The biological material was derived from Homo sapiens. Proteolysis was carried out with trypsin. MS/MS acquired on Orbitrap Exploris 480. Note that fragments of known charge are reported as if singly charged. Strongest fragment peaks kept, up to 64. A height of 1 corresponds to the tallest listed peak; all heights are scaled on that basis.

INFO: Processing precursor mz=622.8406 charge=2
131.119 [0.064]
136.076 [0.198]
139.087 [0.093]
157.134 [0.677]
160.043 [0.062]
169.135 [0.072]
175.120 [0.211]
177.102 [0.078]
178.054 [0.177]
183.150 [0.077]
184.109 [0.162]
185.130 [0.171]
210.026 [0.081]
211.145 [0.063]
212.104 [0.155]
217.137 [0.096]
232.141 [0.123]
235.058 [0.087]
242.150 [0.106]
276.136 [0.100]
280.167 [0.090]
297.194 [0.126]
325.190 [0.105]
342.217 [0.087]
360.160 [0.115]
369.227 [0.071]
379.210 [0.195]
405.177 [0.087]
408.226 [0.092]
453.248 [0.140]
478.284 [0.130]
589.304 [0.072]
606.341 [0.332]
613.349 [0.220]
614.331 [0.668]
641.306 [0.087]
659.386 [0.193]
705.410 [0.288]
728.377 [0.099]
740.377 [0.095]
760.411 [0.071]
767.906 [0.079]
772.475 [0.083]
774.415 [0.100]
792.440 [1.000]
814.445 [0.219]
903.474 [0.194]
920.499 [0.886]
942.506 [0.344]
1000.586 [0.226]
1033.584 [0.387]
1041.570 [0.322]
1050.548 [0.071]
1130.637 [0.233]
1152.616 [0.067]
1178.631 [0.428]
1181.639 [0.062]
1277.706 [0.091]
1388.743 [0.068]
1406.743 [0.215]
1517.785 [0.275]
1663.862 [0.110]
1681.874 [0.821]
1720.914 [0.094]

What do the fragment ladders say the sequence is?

The precursor sits at m/z 622.8406 with charge 2+, so the neutral mass is 1243.667 Da.

y-ion series, C-terminus onward, starting at 19.018 (water plus a proton):
y1 175.120: +156.102 = R
y2 232.141: +57.021 = G
y3 379.210: +147.069 = F
y4 478.284: +99.074 = V
y5 606.341: +128.057 = Q
y6 705.410: +99.069 = V
y7 792.440: +87.030 = S
y8 920.499: +128.059 = Q
y9 1033.584: +113.085 = L/I
y10 1130.637: +97.053 = P
Last y ion to MH+: 114.04 = G with the terminal +57.02

Series: b; read from: N-terminus; start: a proton (1.007):
b2 212.104: +211.097 = a gap (could be N + P, in either order)
b3 325.190: +113.086 = L/I
b4 453.248: +128.058 = Q

So the match is [Carbamidomethyl]-GPLQSVQVFGR, and its mass works out to 1243.667 Da. Telling L from I takes more than these masses.

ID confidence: probable, 85%
Explained peaks:
- 175.12: y1+
- 232.14: y2+
- 379.21: y3+
- 478.28: y4+
- 606.34: y5+
- 705.41: y6+
- 792.44: y7+
- 920.50: y8+
- 1033.58: y9+
- 1130.64: y10+
- 212.10: b2+
- 325.19: b3+
- 453.25: b4+
- 903.47: y8-NH3+
- 184.11: a2+
- 297.19: a3+
- 614.33: parent-NH3++
- 183.15: PL-CO internal
- 211.15: PL internal
- 242.15: LQ internal